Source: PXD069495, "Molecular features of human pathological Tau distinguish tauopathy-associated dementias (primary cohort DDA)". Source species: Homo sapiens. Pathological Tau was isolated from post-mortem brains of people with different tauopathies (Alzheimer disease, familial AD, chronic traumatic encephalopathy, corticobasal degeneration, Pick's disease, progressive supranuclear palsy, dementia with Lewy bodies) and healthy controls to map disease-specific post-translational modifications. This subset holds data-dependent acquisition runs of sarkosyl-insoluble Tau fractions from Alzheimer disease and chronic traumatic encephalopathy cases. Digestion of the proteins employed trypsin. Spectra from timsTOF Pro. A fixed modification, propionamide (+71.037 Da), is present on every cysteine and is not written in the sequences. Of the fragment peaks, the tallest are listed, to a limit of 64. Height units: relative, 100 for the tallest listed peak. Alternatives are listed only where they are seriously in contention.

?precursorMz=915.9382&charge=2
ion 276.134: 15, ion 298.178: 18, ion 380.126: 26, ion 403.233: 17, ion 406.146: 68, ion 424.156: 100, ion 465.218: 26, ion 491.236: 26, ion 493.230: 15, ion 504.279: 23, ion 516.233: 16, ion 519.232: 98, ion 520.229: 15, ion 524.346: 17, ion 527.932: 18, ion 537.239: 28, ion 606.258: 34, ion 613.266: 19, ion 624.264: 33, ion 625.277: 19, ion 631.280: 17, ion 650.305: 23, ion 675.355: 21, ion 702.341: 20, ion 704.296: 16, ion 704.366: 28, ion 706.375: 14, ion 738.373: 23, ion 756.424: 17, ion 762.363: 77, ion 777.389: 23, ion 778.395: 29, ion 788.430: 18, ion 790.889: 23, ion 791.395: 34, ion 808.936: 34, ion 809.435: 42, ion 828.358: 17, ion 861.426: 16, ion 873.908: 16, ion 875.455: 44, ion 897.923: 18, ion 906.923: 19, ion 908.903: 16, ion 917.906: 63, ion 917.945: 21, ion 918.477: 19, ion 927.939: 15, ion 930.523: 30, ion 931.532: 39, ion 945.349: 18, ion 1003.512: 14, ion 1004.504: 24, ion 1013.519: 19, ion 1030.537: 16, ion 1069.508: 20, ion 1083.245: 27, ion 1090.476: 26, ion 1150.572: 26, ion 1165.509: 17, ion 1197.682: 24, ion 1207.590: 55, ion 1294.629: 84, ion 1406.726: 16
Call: [+27.9949]-YMTISGFQIEETIDR
Confidence: good, 90%
Chemical formula: C80H123N19O28S
Intensity explained: 44%
Cleavages seen: 9 of 14
Protein: Annexin A5 (ANXA5, P08758)
Protein positions: 213-227
Precursor neutral mass: 1829.862 Da
Order taken from the database: Y1-T3, I13-R15
Labelled peaks: 424.156 b3; 519.232 b4-H2O; 1294.629 y11; 762.363 y6; 406.146 b3-H2O; 1207.590 y10; 875.455 y7; 606.258 b5-H2O; 624.264 b5; 537.239 b4; 704.366 y12++; 1150.572 y9; 504.279 y4; 1069.508 b9; 906.923 prec-H2O++; 403.233 y3; 828.358 b7; 276.134 int(FQ); 1003.512 y8